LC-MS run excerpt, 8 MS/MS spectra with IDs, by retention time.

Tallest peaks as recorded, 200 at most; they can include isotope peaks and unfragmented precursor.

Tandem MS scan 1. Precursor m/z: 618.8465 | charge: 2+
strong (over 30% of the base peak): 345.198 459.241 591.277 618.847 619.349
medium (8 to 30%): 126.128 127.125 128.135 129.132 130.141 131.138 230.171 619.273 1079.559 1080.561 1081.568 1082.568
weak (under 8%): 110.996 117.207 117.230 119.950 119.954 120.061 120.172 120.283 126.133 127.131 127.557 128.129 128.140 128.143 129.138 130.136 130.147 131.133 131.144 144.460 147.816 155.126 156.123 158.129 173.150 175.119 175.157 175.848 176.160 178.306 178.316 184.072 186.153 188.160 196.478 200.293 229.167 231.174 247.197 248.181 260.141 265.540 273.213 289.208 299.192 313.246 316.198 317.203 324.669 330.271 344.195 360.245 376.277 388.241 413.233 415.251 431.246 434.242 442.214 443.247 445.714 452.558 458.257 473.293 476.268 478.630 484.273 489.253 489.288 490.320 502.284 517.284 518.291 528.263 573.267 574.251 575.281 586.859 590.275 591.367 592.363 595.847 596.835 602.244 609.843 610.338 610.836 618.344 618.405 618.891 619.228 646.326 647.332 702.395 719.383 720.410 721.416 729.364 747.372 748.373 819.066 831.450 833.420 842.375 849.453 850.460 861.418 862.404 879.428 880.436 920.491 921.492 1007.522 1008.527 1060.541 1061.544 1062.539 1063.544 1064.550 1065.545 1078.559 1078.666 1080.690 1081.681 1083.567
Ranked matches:
1. (tmt)-SAEETNK(tmt) (prob. 90%)
Peak annotations:
376.277: y1
490.320: y2
591.367: y3
720.410: y4
849.453: y5
920.491: y6
317.203: b1
388.241: b2
517.284: b3
646.326: b4
747.372: b5
861.418: b6
473.293: y2-NH3
702.395: y4-H2O
831.450: y5-H2O
729.364: b5-H2O
289.208: a1
360.245: a2
489.288: a3
719.383: a5
833.420: a6
609.843: prec-H2O++
618.847: prec++
230.171: cleaved tag
126.128: reporter
126.133: reporter
127.125: reporter
127.131: reporter
128.129: reporter
128.135: reporter
128.140: reporter
128.143: reporter
129.132: reporter
129.138: reporter
130.136: reporter
130.141: reporter
130.147: reporter
131.133: reporter
131.138: reporter
131.144: reporter
231.174: cleaved tag isotope
518.291: b3 isotope
647.332: b4 isotope
721.416: y4 isotope
748.373: b5 isotope
850.460: y5 isotope
921.492: y6 isotope

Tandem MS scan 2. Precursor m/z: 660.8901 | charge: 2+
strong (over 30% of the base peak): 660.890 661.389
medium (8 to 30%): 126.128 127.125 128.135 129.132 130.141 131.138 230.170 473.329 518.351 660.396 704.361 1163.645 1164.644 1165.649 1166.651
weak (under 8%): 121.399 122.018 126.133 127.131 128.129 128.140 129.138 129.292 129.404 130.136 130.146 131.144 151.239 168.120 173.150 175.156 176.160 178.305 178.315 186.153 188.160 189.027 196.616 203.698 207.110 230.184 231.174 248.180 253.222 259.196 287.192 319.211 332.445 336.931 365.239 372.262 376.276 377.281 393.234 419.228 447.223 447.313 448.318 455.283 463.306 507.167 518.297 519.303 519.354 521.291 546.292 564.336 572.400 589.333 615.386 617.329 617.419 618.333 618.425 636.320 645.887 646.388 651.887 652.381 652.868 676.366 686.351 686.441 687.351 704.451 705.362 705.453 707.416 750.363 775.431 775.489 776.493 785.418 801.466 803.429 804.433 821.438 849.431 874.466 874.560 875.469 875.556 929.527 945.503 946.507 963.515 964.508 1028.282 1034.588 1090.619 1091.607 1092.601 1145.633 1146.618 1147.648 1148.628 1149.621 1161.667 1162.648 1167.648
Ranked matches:
1. (tmt)-GC(cam)VASVAAK(tmt) (prob. 99%)
Peak annotations:
376.276: y1
447.313: y2
518.351: y3
617.419: y4
704.451: y5
775.489: y6
874.560: y7
1034.588: y8
287.192: b1
447.223: b2
546.292: b3
617.329: b4
704.361: b5
803.429: b6
874.466: b7
945.503: b8
686.441: y5-H2O
686.351: b5-H2O
785.418: b6-H2O
259.196: a1
419.228: a2
518.297: a3
589.333: a4
676.366: a5
775.431: a6
651.887: prec-H2O++
652.381: prec-NH3++
660.890: prec++
230.170: cleaved tag
126.128: reporter
126.133: reporter
127.125: reporter
127.131: reporter
128.129: reporter
128.135: reporter
128.140: reporter
129.132: reporter
129.138: reporter
130.136: reporter
130.141: reporter
130.146: reporter
131.138: reporter
131.144: reporter
231.174: cleaved tag isotope
377.281: y1 isotope
448.318: y2 isotope
519.303: a3 isotope
519.354: y3 isotope
618.333: b4 isotope
618.425: y4 isotope
661.389: prec++ isotope
687.351: b5-H2O isotope
705.362: b5 isotope
705.453: y5 isotope
776.493: y6 isotope
804.433: b6 isotope
875.469: b7 isotope
875.556: y7 isotope
946.507: b8 isotope
Likely co-fragmented peptide: (tmt)-YQDNVPK(tmt) (2+, m/z 661.38): y2 473.329, b2 521.291, y3 572.400, b3 636.320, b4 750.363, y5 801.466, b5 849.431, y6 929.527

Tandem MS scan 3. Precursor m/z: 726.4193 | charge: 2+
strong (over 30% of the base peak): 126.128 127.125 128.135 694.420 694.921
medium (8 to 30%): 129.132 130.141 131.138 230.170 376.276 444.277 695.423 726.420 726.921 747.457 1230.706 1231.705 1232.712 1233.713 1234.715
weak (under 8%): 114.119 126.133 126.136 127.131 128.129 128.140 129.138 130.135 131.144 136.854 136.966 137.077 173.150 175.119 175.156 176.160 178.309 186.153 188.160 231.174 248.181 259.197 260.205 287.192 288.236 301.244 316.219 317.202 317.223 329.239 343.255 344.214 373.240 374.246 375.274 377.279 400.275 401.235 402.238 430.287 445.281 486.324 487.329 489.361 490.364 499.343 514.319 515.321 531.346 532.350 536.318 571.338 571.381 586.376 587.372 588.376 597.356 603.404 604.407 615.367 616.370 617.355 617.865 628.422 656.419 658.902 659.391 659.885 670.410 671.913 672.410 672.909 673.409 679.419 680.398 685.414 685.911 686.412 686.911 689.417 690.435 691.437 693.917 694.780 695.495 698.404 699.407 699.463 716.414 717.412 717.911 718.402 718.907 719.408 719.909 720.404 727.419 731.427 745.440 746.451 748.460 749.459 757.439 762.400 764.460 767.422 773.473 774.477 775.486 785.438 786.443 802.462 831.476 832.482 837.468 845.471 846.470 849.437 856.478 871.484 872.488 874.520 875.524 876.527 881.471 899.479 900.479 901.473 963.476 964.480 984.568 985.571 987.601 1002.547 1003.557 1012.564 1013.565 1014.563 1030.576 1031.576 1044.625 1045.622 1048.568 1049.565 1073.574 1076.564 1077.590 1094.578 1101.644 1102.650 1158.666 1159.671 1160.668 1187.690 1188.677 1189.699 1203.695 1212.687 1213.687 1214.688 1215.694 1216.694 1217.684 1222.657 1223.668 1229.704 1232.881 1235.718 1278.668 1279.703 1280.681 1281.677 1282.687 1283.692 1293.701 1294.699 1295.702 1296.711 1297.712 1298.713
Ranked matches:
1. (tmt)-GGGLTM(ox)SNLK(tmt) (prob. 90%)
Peak annotations:
376.276: y1
489.361: y2
603.404: y3
690.435: y4
837.468: y5
287.192: b1
344.214: b2
401.235: b3
514.319: b4
615.367: b5
762.400: b6
849.437: b7
963.476: b8
1076.564: b9
586.376: y3-NH3
773.473: y5-CH4SO
874.520: y6-CH4SO
987.601: y7-CH4SO
1044.625: y8-CH4SO
1101.644: y9-CH4SO
597.356: b5-H2O
698.404: b6-CH4SO
785.438: b7-CH4SO
899.479: b8-CH4SO
1012.564: b9-CH4SO
259.197: a1
316.219: a2
373.240: a3
486.324: a4
587.372: a5
1048.568: a9
694.420: prec-CH4SO++
717.412: prec-H2O++
717.911: prec-NH3++
726.420: prec++
230.170: cleaved tag
126.128: reporter
126.133: reporter
126.136: reporter
127.125: reporter
127.131: reporter
128.129: reporter
128.135: reporter
128.140: reporter
129.132: reporter
129.138: reporter
130.135: reporter
130.141: reporter
131.138: reporter
131.144: reporter
231.174: cleaved tag isotope
374.246: a3 isotope
377.279: y1 isotope
402.238: b3 isotope
487.329: a4 isotope
490.364: y2 isotope
515.321: b4 isotope
588.376: a5 isotope
604.407: y3 isotope
616.370: b5 isotope
691.437: y4 isotope
694.921: prec-CH4SO++ isotope
695.423: prec-CH4SO++ 2nd isotope
699.407: b6-CH4SO isotope
726.921: prec++ isotope
727.419: prec++ 2nd isotope
774.477: y5-CH4SO isotope
775.486: y5-CH4SO 2nd isotope
786.443: b7-CH4SO isotope
875.524: y6-CH4SO isotope
876.527: y6-CH4SO 2nd isotope
900.479: b8-CH4SO isotope
964.480: b8 isotope
1013.565: b9-CH4SO isotope
1014.563: b9-CH4SO 2nd isotope
1045.622: y8-CH4SO isotope
1049.565: a9 isotope
1102.650: y9-CH4SO isotope

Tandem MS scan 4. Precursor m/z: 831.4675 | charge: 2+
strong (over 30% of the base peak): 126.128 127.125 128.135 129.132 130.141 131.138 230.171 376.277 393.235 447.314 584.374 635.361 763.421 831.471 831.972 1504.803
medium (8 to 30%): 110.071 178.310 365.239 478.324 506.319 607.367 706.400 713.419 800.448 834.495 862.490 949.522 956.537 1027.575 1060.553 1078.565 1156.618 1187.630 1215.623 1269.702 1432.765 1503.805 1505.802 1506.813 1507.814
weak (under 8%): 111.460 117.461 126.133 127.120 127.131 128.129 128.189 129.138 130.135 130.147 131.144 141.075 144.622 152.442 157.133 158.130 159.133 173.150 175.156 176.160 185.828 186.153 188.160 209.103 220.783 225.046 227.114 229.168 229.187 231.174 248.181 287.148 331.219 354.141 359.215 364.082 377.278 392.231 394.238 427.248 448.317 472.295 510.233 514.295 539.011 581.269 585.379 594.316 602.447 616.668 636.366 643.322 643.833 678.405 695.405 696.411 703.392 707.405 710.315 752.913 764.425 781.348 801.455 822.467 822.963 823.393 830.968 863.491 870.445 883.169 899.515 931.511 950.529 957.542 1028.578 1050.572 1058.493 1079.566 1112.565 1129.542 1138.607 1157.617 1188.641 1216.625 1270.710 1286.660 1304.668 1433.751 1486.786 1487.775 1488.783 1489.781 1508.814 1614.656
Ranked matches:
1. (tmt)-YIEAGVSEHAK(tmt) (prob. 99%)
Peak annotations:
376.277: y1
447.314: y2
584.374: y3
713.419: y4
800.448: y5
899.515: y6
956.537: y7
1027.575: y8
514.295: y8++
1156.618: y9
1269.702: y10
393.235: b1
506.319: b2
635.361: b3
706.400: b4
763.421: b5
862.490: b6
949.522: b7
1078.565: b8
1215.623: b9
1286.660: b10
643.833: b10++
695.405: y4-H2O
1138.607: y9-H2O
931.511: b7-H2O
1060.553: b8-H2O
365.239: a1
478.324: a2
607.367: a3
678.405: a4
834.495: a6
1050.572: a8
1187.630: a9
822.467: prec-H2O++
831.471: prec++
209.103: internal HA
354.141: internal SEH
110.071: imm H
230.171: cleaved tag
126.128: reporter
126.133: reporter
127.120: reporter
127.125: reporter
127.131: reporter
128.129: reporter
128.135: reporter
129.132: reporter
129.138: reporter
130.135: reporter
130.141: reporter
130.147: reporter
131.138: reporter
131.144: reporter
231.174: cleaved tag isotope
377.278: y1 isotope
394.238: b1 isotope
448.317: y2 isotope
585.379: y3 isotope
636.366: b3 isotope
696.411: y4-H2O isotope
707.405: b4 isotope
764.425: b5 isotope
801.455: y5 isotope
822.963: prec-H2O++ isotope
831.972: prec++ isotope
863.491: b6 isotope
950.529: b7 isotope
957.542: y7 isotope
1028.578: y8 isotope
1079.566: b8 isotope
1157.617: y9 isotope
1188.641: a9 isotope
1216.625: b9 isotope
1270.710: y10 isotope

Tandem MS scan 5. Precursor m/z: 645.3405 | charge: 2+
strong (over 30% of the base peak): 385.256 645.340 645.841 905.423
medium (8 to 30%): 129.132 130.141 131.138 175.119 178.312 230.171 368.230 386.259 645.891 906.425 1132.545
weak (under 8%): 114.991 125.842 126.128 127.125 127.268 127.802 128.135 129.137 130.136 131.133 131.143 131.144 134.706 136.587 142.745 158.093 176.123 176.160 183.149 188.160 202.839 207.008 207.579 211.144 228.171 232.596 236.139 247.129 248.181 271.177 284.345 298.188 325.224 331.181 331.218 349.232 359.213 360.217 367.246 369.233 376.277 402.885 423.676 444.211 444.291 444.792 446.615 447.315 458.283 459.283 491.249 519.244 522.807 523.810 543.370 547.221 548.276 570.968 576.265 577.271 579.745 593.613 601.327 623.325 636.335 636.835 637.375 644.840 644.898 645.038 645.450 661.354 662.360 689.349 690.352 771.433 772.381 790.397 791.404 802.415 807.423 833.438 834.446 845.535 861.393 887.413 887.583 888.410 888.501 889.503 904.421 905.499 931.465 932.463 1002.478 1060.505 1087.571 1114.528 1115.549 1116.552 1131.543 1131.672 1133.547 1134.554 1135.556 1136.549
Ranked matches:
1. (tmt)-EC(cam)GITDPLR (prob. 99%)
Peak annotations:
175.119: y1
385.256: y3
601.327: y5
771.433: y7
931.465: y8
359.213: b1
519.244: b2
576.265: b3
689.349: b4
790.397: b5
905.423: b6
1002.478: b7
158.093: y1-NH3
271.177: y2-NH3
367.246: y3-H2O
368.230: y3-NH3
772.381: b5-H2O
887.413: b6-H2O
331.218: a1
491.249: a2
548.276: a3
661.354: a4
636.335: prec-H2O++
645.340: prec++
183.149: internal PL-CO
211.144: internal PL
230.171: cleaved tag
126.128: reporter
127.125: reporter
128.135: reporter
129.132: reporter
129.137: reporter
130.136: reporter
130.141: reporter
131.133: reporter
131.138: reporter
131.143: reporter
131.144: reporter
176.123: y1 isotope
360.217: b1 isotope
369.233: y3-NH3 isotope
386.259: y3 isotope
577.271: b3 isotope
645.841: prec++ isotope
662.360: a4 isotope
690.352: b4 isotope
791.404: b5 isotope
888.410: b6-H2O isotope
906.425: b6 isotope
932.463: y8 isotope

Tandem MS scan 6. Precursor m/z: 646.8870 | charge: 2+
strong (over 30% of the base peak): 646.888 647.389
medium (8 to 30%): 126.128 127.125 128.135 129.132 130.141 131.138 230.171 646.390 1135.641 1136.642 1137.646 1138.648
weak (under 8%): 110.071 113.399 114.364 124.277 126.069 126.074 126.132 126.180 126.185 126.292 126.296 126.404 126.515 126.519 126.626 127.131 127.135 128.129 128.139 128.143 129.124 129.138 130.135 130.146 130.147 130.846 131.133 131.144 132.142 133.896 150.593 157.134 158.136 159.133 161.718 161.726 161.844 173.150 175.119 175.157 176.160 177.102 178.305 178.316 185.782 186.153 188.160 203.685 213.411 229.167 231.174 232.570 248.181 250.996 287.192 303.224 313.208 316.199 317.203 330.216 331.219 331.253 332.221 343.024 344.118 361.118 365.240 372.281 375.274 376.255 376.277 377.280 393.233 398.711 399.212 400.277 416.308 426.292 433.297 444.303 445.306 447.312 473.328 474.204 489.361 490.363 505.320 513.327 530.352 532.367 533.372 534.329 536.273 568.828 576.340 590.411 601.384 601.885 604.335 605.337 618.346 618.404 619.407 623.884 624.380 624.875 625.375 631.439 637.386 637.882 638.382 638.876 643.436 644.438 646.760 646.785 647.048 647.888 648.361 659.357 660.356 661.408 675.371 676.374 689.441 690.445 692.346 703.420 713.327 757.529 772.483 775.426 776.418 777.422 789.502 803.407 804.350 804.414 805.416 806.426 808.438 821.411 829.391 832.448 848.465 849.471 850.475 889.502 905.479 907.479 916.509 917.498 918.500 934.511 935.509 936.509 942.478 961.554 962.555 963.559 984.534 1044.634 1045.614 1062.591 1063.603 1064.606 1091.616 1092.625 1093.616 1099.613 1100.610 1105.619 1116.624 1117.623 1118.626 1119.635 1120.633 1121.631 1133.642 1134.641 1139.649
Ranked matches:
1. (tmt)-TLC(cam)AELK(tmt) (prob. 99%)
Peak annotations:
376.277: y1
489.361: y2
618.404: y3
689.441: y4
849.471: y5
962.555: y6
331.219: b1
444.303: b2
604.335: b3
675.371: b4
804.414: b5
917.498: b6
832.448: y5-NH3
426.292: b2-H2O
303.224: a1
416.308: a2
576.340: a3
776.418: a5
889.502: a6
637.882: prec-H2O++
646.888: prec++
361.118: internal C(cam)AE
474.204: internal LC(cam)AE
230.171: cleaved tag
126.128: reporter
126.132: reporter
127.125: reporter
127.131: reporter
127.135: reporter
128.129: reporter
128.135: reporter
128.139: reporter
128.143: reporter
129.132: reporter
129.138: reporter
130.135: reporter
130.141: reporter
130.146: reporter
130.147: reporter
131.133: reporter
131.138: reporter
131.144: reporter
132.142: reporter isotope
231.174: cleaved tag isotope
332.221: b1 isotope
377.280: y1 isotope
445.306: b2 isotope
490.363: y2 isotope
605.337: b3 isotope
619.407: y3 isotope
638.382: prec-H2O++ isotope
647.389: prec++ isotope
647.888: prec++ 2nd isotope
676.374: b4 isotope
690.445: y4 isotope
777.422: a5 isotope
805.416: b5 isotope
806.426: b5 2nd isotope
850.475: y5 isotope
918.500: b6 isotope
963.559: y6 isotope

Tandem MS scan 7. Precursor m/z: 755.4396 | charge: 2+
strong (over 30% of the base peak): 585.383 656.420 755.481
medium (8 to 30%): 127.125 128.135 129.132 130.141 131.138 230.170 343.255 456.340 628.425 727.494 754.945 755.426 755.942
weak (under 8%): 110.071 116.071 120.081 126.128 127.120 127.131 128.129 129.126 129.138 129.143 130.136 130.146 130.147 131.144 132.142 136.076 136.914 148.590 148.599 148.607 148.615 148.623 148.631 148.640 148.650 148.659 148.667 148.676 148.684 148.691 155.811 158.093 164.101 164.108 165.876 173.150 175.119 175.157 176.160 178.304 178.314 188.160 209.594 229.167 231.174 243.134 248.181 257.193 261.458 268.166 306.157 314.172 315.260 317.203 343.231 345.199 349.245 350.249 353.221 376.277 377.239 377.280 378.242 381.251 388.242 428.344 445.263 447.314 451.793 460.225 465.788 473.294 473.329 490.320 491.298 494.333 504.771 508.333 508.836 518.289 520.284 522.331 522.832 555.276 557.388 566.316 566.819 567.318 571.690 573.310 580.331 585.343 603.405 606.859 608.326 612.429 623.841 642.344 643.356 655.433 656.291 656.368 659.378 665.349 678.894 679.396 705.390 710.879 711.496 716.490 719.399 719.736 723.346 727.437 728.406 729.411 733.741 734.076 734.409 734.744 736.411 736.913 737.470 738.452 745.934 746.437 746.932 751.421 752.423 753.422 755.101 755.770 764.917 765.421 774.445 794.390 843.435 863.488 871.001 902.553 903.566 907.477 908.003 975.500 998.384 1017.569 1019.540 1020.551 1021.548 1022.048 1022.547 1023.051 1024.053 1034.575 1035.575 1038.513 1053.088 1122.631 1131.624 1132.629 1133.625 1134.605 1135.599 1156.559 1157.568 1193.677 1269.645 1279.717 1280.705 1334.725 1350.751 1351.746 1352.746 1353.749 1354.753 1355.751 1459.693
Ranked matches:
1. (tmt)-SAGYGELLNK(tmt) (prob. 90%)
Peak annotations:
376.277: y1
490.320: y2
603.405: y3
716.490: y4
902.553: y6
1122.631: y8
1193.677: y9
317.203: b1
388.242: b2
445.263: b3
608.326: b4
665.349: b5
794.390: b6
907.477: b7
1020.551: b8
1134.605: b9
473.294: y2-NH3
580.331: a4
746.437: prec-H2O++
136.076: imm Y
230.170: cleaved tag
126.128: reporter
127.120: reporter
127.125: reporter
127.131: reporter
128.129: reporter
128.135: reporter
129.126: reporter
129.132: reporter
129.138: reporter
129.143: reporter
130.136: reporter
130.141: reporter
130.146: reporter
130.147: reporter
131.138: reporter
131.144: reporter
132.142: reporter isotope
231.174: cleaved tag isotope
377.280: y1 isotope
746.932: prec-H2O++ isotope
1021.548: b8 isotope
1022.547: b8 2nd isotope
Likely co-fragmented peptide: (tmt)-FPPSVPYDK(tmt) (2+, m/z 754.44): y4 751.421, b7 1017.569, y7 1034.575, y8 1131.624

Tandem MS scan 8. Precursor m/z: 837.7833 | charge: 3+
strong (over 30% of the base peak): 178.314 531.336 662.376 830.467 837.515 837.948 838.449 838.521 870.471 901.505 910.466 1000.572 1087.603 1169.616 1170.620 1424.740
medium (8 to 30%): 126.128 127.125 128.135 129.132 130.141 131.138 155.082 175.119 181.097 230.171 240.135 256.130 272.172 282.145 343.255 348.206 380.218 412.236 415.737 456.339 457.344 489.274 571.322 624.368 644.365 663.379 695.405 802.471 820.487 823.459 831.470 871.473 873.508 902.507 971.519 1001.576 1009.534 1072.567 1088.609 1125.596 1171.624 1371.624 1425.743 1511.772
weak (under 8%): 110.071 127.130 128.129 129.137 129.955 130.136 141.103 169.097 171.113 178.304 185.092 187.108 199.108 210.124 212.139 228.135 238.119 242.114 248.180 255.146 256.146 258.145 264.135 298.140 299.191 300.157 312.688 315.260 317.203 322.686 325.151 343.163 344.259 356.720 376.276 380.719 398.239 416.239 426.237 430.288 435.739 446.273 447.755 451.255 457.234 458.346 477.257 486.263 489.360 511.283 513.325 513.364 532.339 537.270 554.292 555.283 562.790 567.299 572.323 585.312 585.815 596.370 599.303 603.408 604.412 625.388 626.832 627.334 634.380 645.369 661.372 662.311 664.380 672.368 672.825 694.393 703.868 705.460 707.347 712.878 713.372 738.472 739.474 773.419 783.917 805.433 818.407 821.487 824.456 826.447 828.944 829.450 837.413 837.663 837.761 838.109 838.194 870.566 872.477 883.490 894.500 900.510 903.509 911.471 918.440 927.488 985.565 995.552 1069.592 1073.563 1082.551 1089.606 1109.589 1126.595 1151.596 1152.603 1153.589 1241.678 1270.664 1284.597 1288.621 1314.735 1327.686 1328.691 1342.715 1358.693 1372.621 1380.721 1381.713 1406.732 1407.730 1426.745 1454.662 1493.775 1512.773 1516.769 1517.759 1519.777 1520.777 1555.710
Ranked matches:
1. (tmt)-SLTMPAAVSPGTPTTPTTPTTPR (prob. 99%)
Peak annotations:
175.119: y1
272.172: y2
571.322: y5
672.368: y6
773.419: y7
870.471: y8
435.739: y8++
971.519: y9
486.263: y9++
1072.567: y10
1169.616: y11
585.312: y11++
1270.664: y12
1327.686: y13
1424.740: y14
712.878: y14++
1511.772: y15
317.203: b1
430.288: b2
531.336: b3
662.376: b4
830.467: b6
901.505: b7
1000.572: b8
1087.603: b9
1241.678: b11
255.146: y2-NH3
554.292: y5-NH3
477.257: y9-H2O++
626.832: y12-H2O++
1406.732: y14-H2O
703.868: y14-H2O++
1493.775: y15-H2O
513.325: b3-H2O
644.365: b4-H2O
883.490: b7-H2O
1069.592: b9-H2O
634.380: a4
802.471: a6
873.508: a7
141.103: internal PA-CO
155.082: internal PG
169.097: internal PA
171.113: internal AV
181.097: internal TP-H2O
185.092: internal SP
187.108: internal VS
199.108: internal TP
238.119: internal PGT-H2O
240.135: internal PAA
242.114: internal SPG
256.130: internal PGT
258.145: internal AVS
282.145: internal TPT-H2O
300.157: internal TPT
343.163: internal SPGT
426.237: internal PAAVS
555.283: internal PGTPTT
599.303: internal PTTPTT
230.171: cleaved tag
126.128: reporter
127.125: reporter
127.130: reporter
128.129: reporter
128.135: reporter
129.132: reporter
129.137: reporter
130.136: reporter
130.141: reporter
131.138: reporter
532.339: b3 isotope
572.323: y5 isotope
585.815: y11++ isotope
627.334: y12-H2O++ isotope
645.369: b4-H2O isotope
663.379: b4 isotope
664.380: b4 2nd isotope
831.470: b6 isotope
871.473: y8 isotope
872.477: y8 2nd isotope
902.507: b7 isotope
903.509: b7 2nd isotope
1001.576: b8 isotope
1073.563: y10 isotope
1088.609: b9 isotope
1089.606: b9 2nd isotope
1170.620: y11 isotope
1171.624: y11 2nd isotope
1328.691: y13 isotope
1407.730: y14-H2O isotope
1425.743: y14 isotope
1426.745: y14 2nd isotope
1512.773: y15 isotope

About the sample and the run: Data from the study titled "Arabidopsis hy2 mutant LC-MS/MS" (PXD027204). Organism of origin: Arabidopsis thaliana. Recorded for this sample: strain: Col-4; material: seedlings; genotype: wild type; medium: half-strength Murashige and Skoog, 1% sucrose, agar; fraction: 5. Peptides were produced with trypsin as the protease. The fragmentation method was HCD, and the measurements were made on Orbitrap Fusion Lumos.